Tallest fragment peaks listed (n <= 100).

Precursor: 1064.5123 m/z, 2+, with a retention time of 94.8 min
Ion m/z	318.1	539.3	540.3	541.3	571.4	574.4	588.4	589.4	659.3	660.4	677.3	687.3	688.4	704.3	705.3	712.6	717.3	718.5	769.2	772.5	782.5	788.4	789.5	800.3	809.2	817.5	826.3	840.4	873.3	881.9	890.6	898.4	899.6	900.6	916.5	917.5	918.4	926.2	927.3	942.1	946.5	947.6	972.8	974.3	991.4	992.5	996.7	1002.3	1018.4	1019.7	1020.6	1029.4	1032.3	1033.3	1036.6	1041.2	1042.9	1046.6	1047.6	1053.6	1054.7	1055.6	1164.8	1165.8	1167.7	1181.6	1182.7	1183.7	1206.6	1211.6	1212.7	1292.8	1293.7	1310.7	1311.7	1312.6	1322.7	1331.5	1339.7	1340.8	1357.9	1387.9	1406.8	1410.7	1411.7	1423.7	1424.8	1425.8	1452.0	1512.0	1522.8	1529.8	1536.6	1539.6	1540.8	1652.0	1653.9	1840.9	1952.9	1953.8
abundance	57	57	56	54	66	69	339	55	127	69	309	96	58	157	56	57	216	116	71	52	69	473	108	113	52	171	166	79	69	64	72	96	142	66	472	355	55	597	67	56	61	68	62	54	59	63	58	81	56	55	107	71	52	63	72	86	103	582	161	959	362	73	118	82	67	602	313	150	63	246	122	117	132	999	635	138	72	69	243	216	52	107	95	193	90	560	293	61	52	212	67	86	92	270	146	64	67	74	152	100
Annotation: y8 1053.6 | y10 1311.7 | y6 788.4 | y7 916.5 | y8+i 1054.7 | y7+i 917.5 | y4 588.4 | y11 1424.8 | y5 717.3 | b7 817.5 | b6 704.3 | y7-NH3 899.6 | y10+i 1312.6 | y10-H2O 1293.7 | y5+i 718.5 | b7-NH3 800.3 | y7-H2O 898.4 | b6-NH3 687.3 | y11-H2O 1406.8 | b12 1411.7 | b15 1840.9 | y8-NH3 1036.6 | b11-H2O 1322.7 | b5-NH3 574.4 | b13-H2O 1522.8 | y4-NH3 571.4 | y7-NH3+i 900.6 | y13 1652.0 | y11+i 1425.8 | b8 946.5 | b6+i 705.3 | y4+i 589.4
Peptide call: FEAENLIEEHQAENWLR
Confidence: 0.80
Close rivals: FEAENLIEQHQAENWLR selected as M+1 (0.20)
The fragments do not clearly separate these candidates.
Precursor neutral mass: 2127.010 Da

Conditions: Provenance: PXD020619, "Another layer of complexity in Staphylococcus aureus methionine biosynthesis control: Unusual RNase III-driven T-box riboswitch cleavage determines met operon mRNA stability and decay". The sample is from Staphylococcus aureus subsp. aureus str. Newman. Sample conditions: strain: Newman; material: cells; medium: chemically defined medium without methionine; treatment: methionine addition after methionine deprivation; dose: 10 mM methionine; time: 240 min after methionine addition; method: Orbitrap Elite, label-free. Proteins were subjected to digestion with trypsin. Fragmentation mode: CID. The fragment scans are low resolution (about ±0.5 m/z).